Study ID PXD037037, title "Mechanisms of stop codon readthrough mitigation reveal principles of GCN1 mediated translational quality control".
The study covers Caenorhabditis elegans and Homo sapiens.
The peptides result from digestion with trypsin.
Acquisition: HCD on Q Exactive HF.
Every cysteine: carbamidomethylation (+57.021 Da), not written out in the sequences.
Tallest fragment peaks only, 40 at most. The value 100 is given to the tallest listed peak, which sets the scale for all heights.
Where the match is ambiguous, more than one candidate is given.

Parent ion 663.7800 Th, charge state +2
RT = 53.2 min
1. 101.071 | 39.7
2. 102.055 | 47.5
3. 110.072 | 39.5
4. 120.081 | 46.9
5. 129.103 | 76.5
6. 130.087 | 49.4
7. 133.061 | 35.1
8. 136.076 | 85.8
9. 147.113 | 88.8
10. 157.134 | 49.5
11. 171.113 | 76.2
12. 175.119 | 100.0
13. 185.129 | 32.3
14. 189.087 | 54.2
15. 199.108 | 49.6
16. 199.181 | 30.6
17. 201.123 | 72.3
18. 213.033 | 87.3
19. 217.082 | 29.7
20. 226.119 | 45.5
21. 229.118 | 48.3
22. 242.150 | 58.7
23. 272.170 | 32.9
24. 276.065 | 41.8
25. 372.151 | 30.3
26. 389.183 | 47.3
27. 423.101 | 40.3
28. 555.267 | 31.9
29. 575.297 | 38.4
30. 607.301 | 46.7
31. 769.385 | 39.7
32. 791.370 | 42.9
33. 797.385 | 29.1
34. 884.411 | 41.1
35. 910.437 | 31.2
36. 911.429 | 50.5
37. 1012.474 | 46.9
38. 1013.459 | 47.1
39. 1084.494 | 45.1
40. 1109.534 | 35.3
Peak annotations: 147.113 [y1] | 791.370 [y7] | 276.065 [b2] | 423.101 [b3] | 129.103 [y1-H2O] | 130.087 [y1-NH3] | 101.071 [immonium Q]
Candidate sequences:
1. DCM[Oxidation]IADCGQLK | 90%
Mods: oxidation on M3 | Mass error: +3.1 ppm | Matched intensity: 19% | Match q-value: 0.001 | Taxon: Caenorhabditis elegans | Neutral mass: 1325.545 Da